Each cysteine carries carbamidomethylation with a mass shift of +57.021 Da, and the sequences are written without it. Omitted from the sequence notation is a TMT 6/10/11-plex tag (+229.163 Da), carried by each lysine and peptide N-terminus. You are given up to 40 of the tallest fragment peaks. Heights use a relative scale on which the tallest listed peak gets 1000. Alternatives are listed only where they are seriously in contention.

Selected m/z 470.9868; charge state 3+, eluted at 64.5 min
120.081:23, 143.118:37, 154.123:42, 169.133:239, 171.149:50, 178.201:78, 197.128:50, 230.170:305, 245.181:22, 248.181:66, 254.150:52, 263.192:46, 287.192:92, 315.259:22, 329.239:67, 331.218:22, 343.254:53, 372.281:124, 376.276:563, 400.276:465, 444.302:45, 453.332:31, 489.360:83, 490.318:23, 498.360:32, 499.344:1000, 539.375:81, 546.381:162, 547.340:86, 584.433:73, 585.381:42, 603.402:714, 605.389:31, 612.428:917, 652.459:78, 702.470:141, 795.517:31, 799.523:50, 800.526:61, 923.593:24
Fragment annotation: y1 +K at 376.28, y2 +I at 489.36, y2^2 at 245.18, y3 +G at 546.38, y4 +G at 603.40, y5 +V at 702.47, y6 +P at 799.52, b1 +G at 287.19, b2 +L at 400.28, b3 +V at 499.34, b4 +L at 612.43, a2 at 372.28, a4 at 584.43, internal PV-28 at 169.13, internal PV at 197.13, internal PVG at 254.15, tag ion at 230.17
Candidate: GLVLPVGGIK - 0.99
Molecular formula: C61[13C]8H121N13[15N]2O15 | Calculated monoisotopic mass: 1409.9376 Da | Mass error: +0.7 ppm | Share of listed intensity explained: 82% | Bond coverage: 9 of 9 | Order not shown by the fragments: none

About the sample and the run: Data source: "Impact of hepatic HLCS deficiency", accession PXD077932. Organism: Mus musculus. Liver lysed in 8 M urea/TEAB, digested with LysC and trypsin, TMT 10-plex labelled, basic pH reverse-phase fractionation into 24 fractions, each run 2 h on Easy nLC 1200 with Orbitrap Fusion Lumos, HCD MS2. Conditions of this sample: run type: fraction series; material: liver; genotype: Hlcs floxed; time: 24 h fasted; tmt mix: eGFP-injected control and iCre-injected Hlcs liver knockout; fraction: 24. The digesting enzyme was trypsin. Instrument used: Orbitrap Fusion Lumos. Fragmentation used: HCD.